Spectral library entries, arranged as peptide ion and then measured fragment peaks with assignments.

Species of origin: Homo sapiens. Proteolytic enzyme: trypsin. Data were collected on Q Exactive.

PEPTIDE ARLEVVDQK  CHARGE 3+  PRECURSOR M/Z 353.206
- 101.072 | 69 <Q immonium>
- 102.056 | 131 <E immonium>
- 110.072 | 239
- 115.087 | 27
- 129.067 | 70
- 129.103 | 317 <y1-H2O>
- 130.050 | 82
- 130.087 | 159 <y1-NH3>
- 133.061 | 205
- 136.076 | 58
- 147.113 | 190 <y1>
- 166.087 | 53
- 169.098 | 49
- 171.150 | 48
- 175.120 | 26
- 183.113 | 45
- 211.120 | 532 <b2-NH3>
- 215.104 | 27 <VD internal>
- 215.140 | 42 <LE-CO internal>
- 228.146 | 354 <b2>
- 237.633 | 53
- 239.151 | 83
- 240.135 | 107
- 243.135 | 43 <LE internal>
- 244.094 | 94 <DQ internal>
- 257.162 | 260 <y2-H2O>
- 258.146 | 496 <y2-NH3>
- 262.172 | 59
- 271.177 | 51
- 275.172 | 229 <y2>
- 313.236 | 91 <a3>
- 324.204 | 51 <b3-NH3>
- 337.152 | 52
- 341.231 | 170 <b3>
- 355.163 | 54
- 373.172 | 47 <y3-NH3>
- 390.200 | 320 <y3>
- 442.279 | 380 <a4>
- 470.274 | 999 <b4>
- 489.268 | 164 <y4>
- 523.336 | 78
- 541.348 | 162 <a5>
- 569.342 | 260 <b5>
Est. probability: 99%